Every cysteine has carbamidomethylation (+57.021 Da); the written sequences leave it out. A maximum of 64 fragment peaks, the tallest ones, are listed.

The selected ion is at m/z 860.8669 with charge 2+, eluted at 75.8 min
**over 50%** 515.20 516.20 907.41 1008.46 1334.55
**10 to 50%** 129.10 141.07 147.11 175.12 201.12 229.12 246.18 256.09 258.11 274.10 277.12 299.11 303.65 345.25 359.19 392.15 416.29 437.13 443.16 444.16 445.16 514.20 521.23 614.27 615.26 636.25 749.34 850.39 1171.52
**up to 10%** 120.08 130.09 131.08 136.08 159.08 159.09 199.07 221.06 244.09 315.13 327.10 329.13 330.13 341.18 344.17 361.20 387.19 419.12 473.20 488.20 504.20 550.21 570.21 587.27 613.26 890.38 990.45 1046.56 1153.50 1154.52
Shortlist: {"GTDIM[+31.9898]YTGTLDCWR": "90%"}
Mods: dioxidation on M5
Mass error: -2.3 ppm
Matched intensity: 53%
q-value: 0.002
From protein: ADP/ATP translocase 2 (SLC25A5, P05141)
Stretches of unproven order: G1-T2
What each peak is: 175.12 -> y(1); 361.20 -> y(2); 521.23 -> y(3); 636.25 -> y(4); 749.34 -> y(5); 850.39 -> y(6); 907.41 -> y(7); 1008.46 -> y(8); 1171.52 -> y(9); 1334.55 -> y(10); 159.08 -> b(2); 274.10 -> b(3); 387.19 -> b(4); 550.21 -> b(5); 344.17 -> y(2)-NH3; 504.20 -> y(3)-NH3; 890.38 -> y(7)-NH3; 990.45 -> y(8)-H2O; 1153.50 -> y(9)-H2O; 141.07 -> b(2)-H2O; 256.09 -> b(3)-H2O; 131.08 -> a(2); 359.19 -> a(4); 201.12 -> int(DI-CO); 229.12 -> int(DI); 277.12 -> int(IM[+31.9898]); 299.11 -> int(M[+31.9898]Y-CO); 327.10 -> int(M[+31.9898]Y); 392.15 -> int(DIM[+31.9898]); 136.08 -> Y immonium; 159.09 -> W immonium

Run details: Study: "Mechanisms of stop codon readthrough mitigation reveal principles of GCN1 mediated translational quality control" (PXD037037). Species in the dataset: Caenorhabditis elegans and Homo sapiens. Proteins were cut into peptides with trypsin. Setup: Q Exactive HF, HCD.